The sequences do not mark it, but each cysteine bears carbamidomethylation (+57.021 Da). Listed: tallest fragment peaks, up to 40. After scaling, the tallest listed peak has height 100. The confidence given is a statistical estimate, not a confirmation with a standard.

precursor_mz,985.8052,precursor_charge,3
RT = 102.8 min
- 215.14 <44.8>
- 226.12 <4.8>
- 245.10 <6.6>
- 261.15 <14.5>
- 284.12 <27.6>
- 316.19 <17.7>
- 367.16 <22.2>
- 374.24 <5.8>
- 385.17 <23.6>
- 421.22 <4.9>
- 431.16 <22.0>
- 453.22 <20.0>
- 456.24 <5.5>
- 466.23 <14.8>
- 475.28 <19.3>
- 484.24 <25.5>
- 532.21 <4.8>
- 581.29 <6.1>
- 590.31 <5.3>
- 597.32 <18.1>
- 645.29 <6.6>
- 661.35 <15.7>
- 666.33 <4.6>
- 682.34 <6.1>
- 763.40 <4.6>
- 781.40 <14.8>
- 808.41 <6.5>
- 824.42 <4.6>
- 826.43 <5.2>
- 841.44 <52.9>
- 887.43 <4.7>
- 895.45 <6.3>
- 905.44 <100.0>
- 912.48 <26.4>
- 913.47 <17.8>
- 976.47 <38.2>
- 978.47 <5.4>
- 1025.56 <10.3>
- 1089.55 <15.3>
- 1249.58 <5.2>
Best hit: TLTPADTVISAASCTTNCLAPM(ox)ADTLNK picked at isotope +2
Reliability: 90%
Other candidates: TLTPADTVISAASCTTNCLAP(ox)MADTLNK picked at isotope +2 - 5%
These differ only in where the modification sits.
Intensity explained: 84%
Cleavages seen: 11 of 27
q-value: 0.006
Order not fixed by the main ion series: T1-L2, P4-N17, P21-M22, N27-K28
Ions assigned, assuming the first: 261.15 [y2 +NK], 374.24 [y3 +L], 475.28 [y4 +T], 590.31 [y5 +D], 661.35 [y6 +A], 905.44 [y8 +PM(ox)], 453.22 [y8 2+], 976.47 [y9 +A], 1089.55 [y10 +L], 1249.58 [y11 +C], 215.14 [b2 +TL], 316.19 [b3 +T], 841.44 [y8-CH4SO], 887.43 [y8-H2O], 421.22 [y8-CH4SO 2+], 912.48 [y9-CH4SO], 1025.56 [y10-CH4SO], 581.29 [b6-H2O], 781.40 [b8-H2O], 245.10 [int. PM(ox)], 284.12 [int. PAD], 385.17 [int. TPAD], 431.16 [int. PM(ox)AD], 484.24 [int. PADTV], 532.21 [int. PM(ox)ADT], 597.32 [int. PADTVI], 645.29 [int. PM(ox)ADTL]

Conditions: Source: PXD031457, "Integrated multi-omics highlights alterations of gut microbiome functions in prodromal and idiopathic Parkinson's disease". Sample conditions: organism: human gut metagenome; material: feces. Protease for the digest: trypsin. Mass spectrometer: Q Exactive HF.